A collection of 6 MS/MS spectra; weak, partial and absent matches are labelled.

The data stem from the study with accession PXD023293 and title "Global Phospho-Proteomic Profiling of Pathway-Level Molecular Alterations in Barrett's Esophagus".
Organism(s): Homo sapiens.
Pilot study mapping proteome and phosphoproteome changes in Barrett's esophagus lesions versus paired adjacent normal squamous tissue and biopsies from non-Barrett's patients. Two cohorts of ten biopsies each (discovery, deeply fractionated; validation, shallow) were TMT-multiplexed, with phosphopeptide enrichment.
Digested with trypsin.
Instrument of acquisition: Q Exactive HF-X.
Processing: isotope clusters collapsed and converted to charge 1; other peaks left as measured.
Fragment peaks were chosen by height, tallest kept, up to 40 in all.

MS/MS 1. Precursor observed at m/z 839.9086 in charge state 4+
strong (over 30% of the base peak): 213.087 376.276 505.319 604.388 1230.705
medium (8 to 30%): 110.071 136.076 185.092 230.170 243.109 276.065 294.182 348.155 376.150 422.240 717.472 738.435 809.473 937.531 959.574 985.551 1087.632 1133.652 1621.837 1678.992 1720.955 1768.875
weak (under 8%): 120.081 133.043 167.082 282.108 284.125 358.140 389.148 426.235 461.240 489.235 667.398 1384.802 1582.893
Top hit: FMNSGQTC(+57.02)VAPDYILC(+57.02)DPSIQNQIVEK(+229.16)
Confidence: 0.90
Molecular formula: C142[13C]4H231N36[15N]O47S3 | Mass error: -1.1 ppm | Intensity explained: 50% | Bond coverage: 7 of 26
Peak assignments: 120.08 imm(F) | 133.04 imm(C(cam)) | 136.08 imm(Y) | 230.17 intact tag | 284.13 internal-APD | 294.18 y3-NH3 2+ | 376.15 internal-PDY | 376.28 y1 | 389.15 internal-LC(+57.02)D | 426.24 internal-PSIQ | 489.24 internal-PDYI | 505.32 y2 | 604.39 y3 | 717.47 y4 | 959.57 y6 | 1087.63 y7 | 1384.80 y10

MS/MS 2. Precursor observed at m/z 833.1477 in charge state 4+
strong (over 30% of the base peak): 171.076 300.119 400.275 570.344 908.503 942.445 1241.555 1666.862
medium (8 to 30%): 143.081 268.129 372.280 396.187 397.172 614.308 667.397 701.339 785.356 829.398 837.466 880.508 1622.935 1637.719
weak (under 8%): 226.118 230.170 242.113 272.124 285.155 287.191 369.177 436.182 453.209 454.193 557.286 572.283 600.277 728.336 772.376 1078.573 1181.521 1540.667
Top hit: (+229.16)-GLP(+15.99)GPP(+15.99)GAP(+15.99)GPQGFQGPP(+15.99)GEP(+15.99)GEP(+15.99)GASGPMGPR
Confidence: 0.70
Peak assignments: 143.08 internal-P(+15.99)G-CO | 171.08 internal-P(+15.99)G | 226.12 internal-PQ | 230.17 intact tag | 242.11 internal-P(+15.99)GA | 268.13 internal-P(+15.99)GP | 287.19 b1 | 300.12 internal-P(+15.99)GE | 372.28 a2 | 396.19 internal-P(+15.99)GPQ | 397.17 internal-PP(+15.99)GE | 400.28 b2 | 453.21 internal-P(+15.99)GPQG | 557.29 y5 | 570.34 b4 | 600.28 internal-P(+15.99)GPQGF | 614.31 y6 | 667.40 b5 | 701.34 y7 | 772.38 y8 | 829.40 y9 | 837.47 b7 | 880.51 a8 | 908.50 b8 | 942.45 y10 | 1078.57 b10 | 1241.56 y13 | 1540.67 y16 | 1637.72 y17

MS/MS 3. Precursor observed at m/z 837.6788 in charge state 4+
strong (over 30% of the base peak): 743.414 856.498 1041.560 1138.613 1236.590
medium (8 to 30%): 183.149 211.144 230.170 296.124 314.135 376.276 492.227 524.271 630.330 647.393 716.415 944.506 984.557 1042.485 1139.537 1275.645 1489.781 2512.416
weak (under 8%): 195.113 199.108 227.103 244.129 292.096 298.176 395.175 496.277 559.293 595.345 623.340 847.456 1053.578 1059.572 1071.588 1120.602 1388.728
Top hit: (+229.16)-EAEALLQSMGLTPESPIVFSEYWVPPPM
Confidence: 0.60
Peak assignments: 230.17 intact tag | 296.12 internal-PES-H2O | 298.18 internal-SPI | 314.14 internal-PES | 524.27 internal-PESPI | 559.29 b3 | 623.34 internal-PESPIV | 630.33 b4 | 743.41 b5 | 856.50 b6 | 984.56 b7 | 1053.58 b8-H2O | 1071.59 b8

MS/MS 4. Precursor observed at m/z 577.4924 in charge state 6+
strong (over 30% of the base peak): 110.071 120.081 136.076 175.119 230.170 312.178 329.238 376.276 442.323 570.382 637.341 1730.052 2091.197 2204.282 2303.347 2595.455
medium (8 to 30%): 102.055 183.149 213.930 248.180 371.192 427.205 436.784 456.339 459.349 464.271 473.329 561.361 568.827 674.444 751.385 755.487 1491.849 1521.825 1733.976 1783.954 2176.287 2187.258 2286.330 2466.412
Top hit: (+229.16)-VLQIEK(+229.16)EGAIHREELVYELNPLDHR picked at isotope +1
Confidence: 0.99
Molecular formula: C149[13C]8H254N40[15N]2O45 | Intensity explained: 70% | Bond coverage: 13 of 24
Peak assignments: 102.06 imm(E) | 110.07 imm(H) | 136.08 imm(Y) | 175.12 y1 | 230.17 intact tag | 312.18 y2 | 329.24 b1 | 371.19 internal-QIE | 427.21 y3 | 442.32 b2 | 570.38 b3 | 637.34 y5 | 751.39 y6 | 2091.20 b14 | 2176.29 a15 | 2187.26 b15-NH3 | 2204.28 b15 | 2286.33 b16-NH3 | 2303.35 b16 | 2466.41 b17 | 2595.46 b18

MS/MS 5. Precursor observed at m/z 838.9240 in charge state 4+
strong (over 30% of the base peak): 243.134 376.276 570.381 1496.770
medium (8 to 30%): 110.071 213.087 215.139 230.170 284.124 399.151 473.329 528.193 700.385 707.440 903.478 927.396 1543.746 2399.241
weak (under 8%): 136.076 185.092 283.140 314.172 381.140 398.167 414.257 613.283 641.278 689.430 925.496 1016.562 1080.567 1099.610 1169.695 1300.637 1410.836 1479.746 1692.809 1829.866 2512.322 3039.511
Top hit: LEAPDADELPK(+229.16)GEFDPGQDTYQHPPK(+229.16)
Confidence: 0.90
Molecular formula: C144[13C]8H228N34[15N]2O49 | Mass error: +0.1 ppm | Intensity explained: 87% | Bond coverage: 10 of 25
Peak assignments: 110.07 imm(H) | 136.08 imm(Y) | 185.09 internal-PD-CO | 213.09 internal-PD | 215.14 a2 | 230.17 intact tag | 243.13 b2 | 283.14 internal-PGQ | 284.12 internal-APD | 314.17 b3 | 376.28 y1 | 398.17 internal-DPGQ | 399.15 internal-PDAD | 473.33 y2 | 528.19 internal-PDADE | 570.38 y3 | 641.28 internal-PDADEL | 689.43 y4-H2O | 707.44 y4 | 903.48 internal-PK(+229.16)GEFD | 1099.61 y7 | 1479.75 y11-NH3 | 1496.77 y11 | 2399.24 y17 | 2512.32 y18 | 3039.51 y23

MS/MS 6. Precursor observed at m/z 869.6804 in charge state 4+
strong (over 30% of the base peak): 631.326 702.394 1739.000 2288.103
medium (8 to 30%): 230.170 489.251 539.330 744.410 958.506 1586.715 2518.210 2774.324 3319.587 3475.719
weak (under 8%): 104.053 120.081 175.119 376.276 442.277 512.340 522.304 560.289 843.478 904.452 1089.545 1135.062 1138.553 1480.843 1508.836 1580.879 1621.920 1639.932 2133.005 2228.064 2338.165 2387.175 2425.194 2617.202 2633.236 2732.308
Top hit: (+229.16)-SGDAAIVDMVPGK(+229.16)PMC(+57.02)VESFSDYPPLGR and a sodium ion in place of a proton (+21.982 Da), position not fixed by the fragments
Confidence: 0.90
Peak assignments: 104.05 imm(M) | 120.08 imm(F) | 175.12 y1 | 230.17 intact tag | 442.28 y4 | 489.25 b3 | 512.34 internal-PGK(+229.16) | 522.30 y5-NH3 | 539.33 y5 | 560.29 b4 | 631.33 b5 | 702.39 y6 | 744.41 b6 | 843.48 b7 | 904.45 y8 | 958.51 b8 | 1089.55 b9 | 1138.55 y10 | 2288.10 y18 | 2338.17 b18 | 2387.18 y19 | 2425.19 b19 | 2518.21 y20 | 2633.24 y21 | 2732.31 y22 | 2774.32 b22 | 3475.72 p